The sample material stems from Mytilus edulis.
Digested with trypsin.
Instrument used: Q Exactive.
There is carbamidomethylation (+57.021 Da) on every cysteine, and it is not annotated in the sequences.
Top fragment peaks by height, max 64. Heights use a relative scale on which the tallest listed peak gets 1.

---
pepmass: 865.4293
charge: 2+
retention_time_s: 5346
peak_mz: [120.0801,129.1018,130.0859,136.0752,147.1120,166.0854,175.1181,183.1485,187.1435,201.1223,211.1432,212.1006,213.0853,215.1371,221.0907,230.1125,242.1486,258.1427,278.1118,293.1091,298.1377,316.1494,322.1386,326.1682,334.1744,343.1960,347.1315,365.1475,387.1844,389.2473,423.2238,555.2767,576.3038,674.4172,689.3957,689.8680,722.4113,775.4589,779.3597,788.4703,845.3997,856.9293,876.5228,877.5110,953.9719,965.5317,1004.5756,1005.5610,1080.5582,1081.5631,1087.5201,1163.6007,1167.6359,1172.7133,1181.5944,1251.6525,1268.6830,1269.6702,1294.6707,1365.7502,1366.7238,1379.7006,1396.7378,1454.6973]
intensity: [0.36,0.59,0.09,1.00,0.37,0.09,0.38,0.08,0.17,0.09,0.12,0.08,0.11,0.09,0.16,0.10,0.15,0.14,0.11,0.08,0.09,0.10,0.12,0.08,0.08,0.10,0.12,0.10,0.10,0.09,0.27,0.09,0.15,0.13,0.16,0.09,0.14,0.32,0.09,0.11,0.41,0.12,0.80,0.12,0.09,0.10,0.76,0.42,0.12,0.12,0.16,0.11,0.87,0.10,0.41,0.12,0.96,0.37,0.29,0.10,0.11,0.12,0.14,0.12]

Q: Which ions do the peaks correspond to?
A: 147.1120 y1 +K | 423.2238 y3 +FE | 722.4113 y6 +LSV | 965.5317 y8 +KD | 1080.5582 y9 +D | 1181.5944 y10 +T | 1294.6707 y11 +L | 1365.7502 y12 +A | 278.1118 b3 +GGY | 365.1475 b4 +S | 1454.6973 b14 | 129.1018 y1-H2O | 130.0859 y1-NH3 | 258.1427 y2-H2O | 1163.6007 y10-H2O | 347.1315 b4-H2O | 856.9293 p-NH3^2+ | 298.1377 internal DLS-H2O | 316.1494 internal DLS | 322.1386 internal YSA | 334.1744 internal SVF | 120.0801 Imm-F | 136.0752 Imm-Y | 1081.5631 y9 M+1

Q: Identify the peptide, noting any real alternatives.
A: GGYSALTDKDLSVFEK
How sure: fairly high, 90%

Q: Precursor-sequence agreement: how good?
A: That is an error of -7.5 ppm, since the calculated m/z is 865.4358.

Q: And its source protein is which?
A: D-2-hydroxyglutarate dehydrogenase, mitochondrial (MEDL_62407, A0A8S3V789), residues 47 to 62.